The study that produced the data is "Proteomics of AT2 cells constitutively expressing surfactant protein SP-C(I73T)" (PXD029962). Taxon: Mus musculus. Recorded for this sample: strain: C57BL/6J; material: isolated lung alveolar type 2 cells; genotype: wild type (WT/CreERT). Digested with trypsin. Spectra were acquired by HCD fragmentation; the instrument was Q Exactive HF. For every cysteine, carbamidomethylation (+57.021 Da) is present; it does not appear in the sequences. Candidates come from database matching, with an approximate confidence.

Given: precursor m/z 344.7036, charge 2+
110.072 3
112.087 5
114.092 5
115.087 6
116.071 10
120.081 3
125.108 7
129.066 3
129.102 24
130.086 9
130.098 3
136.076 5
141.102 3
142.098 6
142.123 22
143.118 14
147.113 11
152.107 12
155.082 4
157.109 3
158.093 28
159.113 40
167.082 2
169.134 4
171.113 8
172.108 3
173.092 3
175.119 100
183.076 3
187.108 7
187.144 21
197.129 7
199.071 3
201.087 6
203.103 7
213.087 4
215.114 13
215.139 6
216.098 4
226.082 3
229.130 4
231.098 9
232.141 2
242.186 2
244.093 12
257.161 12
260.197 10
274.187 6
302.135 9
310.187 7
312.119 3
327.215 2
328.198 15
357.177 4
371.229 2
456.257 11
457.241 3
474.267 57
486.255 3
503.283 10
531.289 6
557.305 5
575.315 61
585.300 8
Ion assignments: {"y(1) +K": 147.113, "y(6)": 575.315, "b(4)": 357.177, "y(1)-18": 129.102, "y(1)-17": 130.086, "y(6)-18": 557.305}
Candidates, best first:
  IADGGKK [0.65]
  IGNSGLK [0.10]
Neutral mass: 687.393 Da